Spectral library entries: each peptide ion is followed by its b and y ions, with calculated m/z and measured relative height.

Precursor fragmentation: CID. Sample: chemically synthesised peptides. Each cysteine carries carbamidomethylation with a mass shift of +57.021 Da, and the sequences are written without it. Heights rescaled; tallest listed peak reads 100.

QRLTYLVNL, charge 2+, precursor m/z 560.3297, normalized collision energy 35
246.14 (42.2) y2+, 285.17 (2.1) b2+, 331.68 (0.2) b5++, 345.21 (13.0) y3+, 388.23 (3.3) b6++,
398.25 (2.5) b3+, 437.76 (20.9) b7++, 458.30 (10.6) y4+, 494.78 (100.0) b8++, 499.30 (7.5) b4+,
621.36 (5.2) y5+, 662.36 (12.0) b5+, 722.41 (1.9) y6+, 775.45 (28.7) b6+, 835.49 (2.5) y7+,
874.51 (95.3) b7+, 988.56 (3.2) b8+, 991.59 (0.3) y8+

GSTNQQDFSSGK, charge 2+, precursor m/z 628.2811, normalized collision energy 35
204.13 (3.8) y2+, 246.11 (0.3) b3+, 291.17 (11.0) y3+, 320.65 (0.1) y6++, 360.15 (4.7) b4+,
378.20 (23.1) y4+, 448.71 (2.6) y8++, 488.21 (7.5) b5+, 505.73 (16.7) y9++, 525.27 (18.3) y5+,
556.25 (30.6) y10++, 599.77 (100.0) y11++, 616.27 (2.7) b6+, 640.29 (22.7) y6+, 731.30 (6.7) b7+,
768.35 (38.1) y7+, 878.36 (7.4) b8+, 896.41 (20.5) y8+, 965.40 (3.6) b9+, 1010.45 (12.2) y9+,
1052.43 (3.0) b10+, 1109.45 (1.4) b11+, 1111.50 (1.5) y10+, 1198.53 (0.2) y11+

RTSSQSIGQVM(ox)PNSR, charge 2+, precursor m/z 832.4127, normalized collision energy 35
258.16 (3.4) b2+, 262.15 (5.3) y2+, 345.19 (2.8) b3+, 376.19 (2.7) y3+, 380.70 (0.5) b7++,
409.21 (2.6) b8++, 424.21 (1.2) y7++, 432.22 (8.9) b4+, 452.72 (1.6) y8++, 473.24 (57.2) b9++,
473.25 (57.2) y4+, 552.78 (1.3) y10++, 560.28 (19.0) b5+, 596.29 (3.2) b11++, 616.81 (3.5) y11++,
620.28 (11.0) y5+, 647.31 (20.5) b6+, 660.32 (3.6) y12++, 719.35 (12.6) y6+, 745.36 (1.5) b14++,
754.36 (8.1) y14++, 760.39 (50.7) b7+, 817.42 (48.8) b8+, 847.41 (1.9) y7+, 904.43 (19.0) y8+,
945.47 (30.2) b9+, 1017.51 (61.5) y9+, 1044.54 (92.1) b10+, 1104.55 (9.3) y10+, 1191.58 (100.0) b11+,
1232.61 (3.3) y11+, 1288.63 (0.7) b12+, 1319.64 (4.0) y12+, 1402.67 (3.7) b13+, 1406.67 (10.3) y13+,
1489.71 (11.0) b14+, 1507.72 (22.0) y14+

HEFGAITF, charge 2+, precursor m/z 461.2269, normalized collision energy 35
166.09 (43.9) y1+, 236.10 (0.1) b4++, 267.11 (82.1) b2+, 267.13 (82.1) y2+, 271.62 (0.1) b5++,
328.16 (1.5) b6++, 378.69 (60.5) b7++, 380.22 (9.2) y3+, 414.18 (0.4) b3+, 451.26 (0.2) y4+,
471.20 (0.7) b4+, 508.28 (0.3) y5+, 542.24 (12.0) b5+, 655.32 (100.0) b6+, 655.34 (100.0) y6+,
756.37 (95.4) b7+, 784.39 (0.1) y7+

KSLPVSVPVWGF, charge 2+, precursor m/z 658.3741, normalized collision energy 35
216.13 (0.3) b2+, 223.11 (4.1) y2+, 329.22 (3.3) b3+, 356.22 (0.1) b7++, 404.75 (0.1) b8++,
409.19 (13.0) y3+, 426.27 (0.2) b4+, 454.28 (0.6) b9++, 508.26 (1.0) y4+, 525.34 (8.1) b5+,
547.32 (7.7) b10++, 575.83 (19.7) b11++, 605.31 (100.0) y5+, 612.37 (3.9) b6+, 704.38 (4.5) y6+,
711.44 (98.9) b7+, 791.41 (6.0) y7+, 808.49 (0.9) b8+, 890.48 (0.5) y8+, 907.56 (27.4) b9+,
987.53 (9.8) y9+, 1093.64 (13.1) b10+, 1100.61 (0.6) y10+, 1150.66 (2.8) b11+, 1187.65 (0.1) y11+

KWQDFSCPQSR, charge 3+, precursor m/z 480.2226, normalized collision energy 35
158.09 (0.2) b2++, 175.12 (1.3) y1+, 222.12 (0.1) b3++, 244.13 (27.2) y4++, 262.15 (3.2) y2+,
279.64 (0.2) b4++, 315.18 (3.0) b2+, 324.15 (14.2) y5++, 353.17 (7.4) b5++, 367.67 (8.7) y6++,
390.21 (3.8) y3+, 396.69 (27.0) b6++, 441.20 (2.5) y7++, 443.24 (4.7) b3+, 487.26 (100.0) y4+,
498.71 (2.9) y8++, 525.23 (1.0) b8++, 558.27 (5.9) b4+, 562.74 (1.6) y9++, 589.26 (2.8) b9++,
632.77 (1.2) b10++, 647.29 (15.5) y5+, 655.78 (1.4) y10++, 705.34 (11.7) b5+, 734.33 (7.6) y6+,
792.37 (7.3) b6+, 881.39 (0.1) y7+, 952.40 (8.9) b7+, 996.42 (0.1) y8+, 1049.45 (0.1) b8+

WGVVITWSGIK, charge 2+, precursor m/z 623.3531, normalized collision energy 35
244.11 (25.8) b2+, 260.20 (1.2) y2+, 317.22 (6.3) y3+, 343.18 (45.2) b3+, 404.25 (11.4) y4+,
442.24 (25.2) b4+, 452.27 (0.4) y8++, 501.80 (1.2) y9++, 530.31 (0.3) y10++, 555.33 (25.7) b5+,
590.33 (19.8) y5+, 656.38 (5.8) b6+, 691.38 (58.9) y6+, 804.46 (83.2) y7+, 842.46 (2.5) b7+,
903.53 (100.0) y8+, 929.49 (3.5) b8+, 986.51 (1.3) b9+, 1002.60 (18.2) y9+, 1059.62 (9.6) y10+,
1099.59 (7.9) b10+

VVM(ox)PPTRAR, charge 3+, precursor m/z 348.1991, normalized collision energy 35
175.12 (2.1) y1+, 199.14 (9.2) b2+, 246.16 (0.5) y2+, 300.68 (3.3) y5++, 349.21 (0.1) y6++,
399.22 (0.8) b7++, 402.26 (0.8) y3+, 422.73 (100.0) y7++, 434.74 (0.8) b8++, 472.26 (23.5) y8++,
503.30 (0.5) y4+, 540.29 (0.5) b5+, 600.36 (1.0) y5+, 641.33 (0.1) b6+, 697.41 (0.1) y6+